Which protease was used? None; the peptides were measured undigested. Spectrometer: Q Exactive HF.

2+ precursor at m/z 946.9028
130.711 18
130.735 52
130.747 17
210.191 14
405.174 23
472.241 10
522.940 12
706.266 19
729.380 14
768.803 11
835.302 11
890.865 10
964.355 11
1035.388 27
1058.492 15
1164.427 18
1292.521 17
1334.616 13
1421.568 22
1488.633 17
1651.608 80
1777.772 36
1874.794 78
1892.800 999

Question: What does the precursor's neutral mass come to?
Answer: From (m/z − 1.00728) × 2 we get 1891.791 Da.

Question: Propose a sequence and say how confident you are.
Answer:
1. IKDDEKEAEEGEDDRD (confidence 0.99)

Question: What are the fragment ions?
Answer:
ion	m/z
precursor	1892.800
y14	1651.608
y9	1035.388
y3	405.174
y12	1421.568
y6	706.266
y10	1164.427
b13	1488.633
y11	1292.521
b9	1058.492
b6	729.380
y13^2+	768.803
y8	964.355
y7	835.302
b4	472.241

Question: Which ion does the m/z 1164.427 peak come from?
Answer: m/z 1164.427, ion y10, the last 10 residues (EAEEGEDDRD), charge 1+.

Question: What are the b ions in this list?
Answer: b4, b6, b9 and b13.